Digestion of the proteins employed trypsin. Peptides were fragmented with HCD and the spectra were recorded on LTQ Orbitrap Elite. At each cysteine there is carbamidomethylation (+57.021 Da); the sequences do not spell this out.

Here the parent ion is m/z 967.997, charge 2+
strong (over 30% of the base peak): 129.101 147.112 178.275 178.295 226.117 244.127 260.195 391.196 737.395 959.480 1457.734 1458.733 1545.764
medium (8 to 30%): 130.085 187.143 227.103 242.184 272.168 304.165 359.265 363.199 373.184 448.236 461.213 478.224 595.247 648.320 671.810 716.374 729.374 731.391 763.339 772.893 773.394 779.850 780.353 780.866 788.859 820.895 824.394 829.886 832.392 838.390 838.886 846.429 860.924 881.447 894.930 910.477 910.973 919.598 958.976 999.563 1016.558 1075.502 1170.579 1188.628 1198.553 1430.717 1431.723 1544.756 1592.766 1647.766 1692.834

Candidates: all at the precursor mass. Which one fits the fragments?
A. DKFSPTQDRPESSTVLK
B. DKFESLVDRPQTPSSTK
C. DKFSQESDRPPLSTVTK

Option: A; peptide: DKFSPTQDRPESSTVLK.

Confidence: 99%
Peak identities:
y1-H2O 129.101
y1-NH3 130.085
y1 147.112
b2-H2O 226.117
b2-NH3 227.103
y2-H2O 242.184
b2 244.127
y2 260.195
y3 359.265
a3 363.199
b3-H2O 373.184
b3 391.196
b4 478.224
y13(2+) 729.374
y14(2+) 772.893
y14(2+) 13C 773.394
b14-H2O(2+) 779.850
b14-NH3(2+) 780.353
b14(2+) 788.859
b15-NH3(2+) 829.886
b15(2+) 838.390
b15(2+) 13C 838.886
y15(2+) 846.429
b16(2+) 894.930
y16(2+) 910.477
y16(2+) 13C 910.973
parent-H2O(2+) 958.976
parent-NH3(2+) 959.480
y9 1016.558
b9 1075.502
y13 1457.734
y13 13C 1458.733
y14 1544.756
y14 13C 1545.764